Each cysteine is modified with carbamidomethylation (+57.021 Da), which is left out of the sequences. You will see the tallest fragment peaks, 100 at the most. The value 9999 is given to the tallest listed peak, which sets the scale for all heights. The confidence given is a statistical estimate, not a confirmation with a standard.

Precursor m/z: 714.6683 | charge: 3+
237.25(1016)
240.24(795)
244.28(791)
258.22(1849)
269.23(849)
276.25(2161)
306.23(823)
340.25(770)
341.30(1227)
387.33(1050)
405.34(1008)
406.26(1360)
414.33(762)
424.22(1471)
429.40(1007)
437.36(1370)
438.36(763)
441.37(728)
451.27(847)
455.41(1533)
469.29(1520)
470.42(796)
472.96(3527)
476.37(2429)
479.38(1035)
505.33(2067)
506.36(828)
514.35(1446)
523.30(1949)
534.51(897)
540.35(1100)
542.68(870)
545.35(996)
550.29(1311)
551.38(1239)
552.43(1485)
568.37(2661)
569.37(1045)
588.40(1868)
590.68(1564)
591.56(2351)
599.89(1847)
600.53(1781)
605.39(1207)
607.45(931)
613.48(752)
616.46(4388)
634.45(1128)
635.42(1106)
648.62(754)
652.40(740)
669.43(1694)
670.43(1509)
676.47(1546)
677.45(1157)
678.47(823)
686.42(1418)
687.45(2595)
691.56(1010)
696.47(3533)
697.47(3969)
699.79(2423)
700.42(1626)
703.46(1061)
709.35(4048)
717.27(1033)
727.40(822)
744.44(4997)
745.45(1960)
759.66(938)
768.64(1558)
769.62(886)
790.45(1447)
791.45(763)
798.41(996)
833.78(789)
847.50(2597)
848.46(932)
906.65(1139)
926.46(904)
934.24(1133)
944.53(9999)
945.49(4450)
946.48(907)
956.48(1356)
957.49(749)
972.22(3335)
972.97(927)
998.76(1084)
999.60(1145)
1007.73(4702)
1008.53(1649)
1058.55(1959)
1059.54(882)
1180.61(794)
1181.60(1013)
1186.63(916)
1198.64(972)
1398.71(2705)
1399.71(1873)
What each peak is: 276.25 (y2) | 405.34 (y3) | 476.37 (y4) | 605.39 (y5) | 676.47 (y6) | 790.45 (y7) | 847.50 (y8) | 944.53 (y9) | 472.96 (y9 2+) | 1058.55 (y10) | 1186.63 (y11) | 1398.71 (y13) | 768.64 (y14 2+) | 906.65 (y16 2+) | 972.22 (y17 2+) | 1007.73 (y18 2+) | 607.45 (b5) | 744.44 (b6) | 956.48 (b8) | 1198.64 (b10) | 599.89 (b10 2+) | 934.24 (b17 2+) | 258.22 (y2-H2O) | 727.40 (b6-NH3) | 1180.61 (b10-H2O) | 998.76 (b18 2+ or y18-H2O 2+) | 745.45 (b6 isotope) | 791.45 (y7 isotope) | 848.46 (y8 isotope) | 945.49 (y9 isotope) | 957.49 (b8 isotope) | 1059.54 (y10 isotope) | 1399.71 (y13 isotope)
Leading candidate: KAMEFHPDKNPGNAEAEEK (almost certain)
Molecular formula: C91H140N26O32S; Monoisotopic mass: 2140.9848 Da; Precursor mass error: -0.8 ppm; Cleavages seen: 15 of 18

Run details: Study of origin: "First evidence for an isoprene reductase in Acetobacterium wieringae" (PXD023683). Sample details: organism: enrichment culture (Acetobacterium wieringae and Comamonas sp.); material: cells; medium: H2/bicarbonate minimal medium; treatment: isoprene; time: 10 days. Proteins were digested with trypsin. Instrument and fragmentation method: Orbitrap Fusion Lumos, HCD. Fragment tolerance: 0.5 m/z.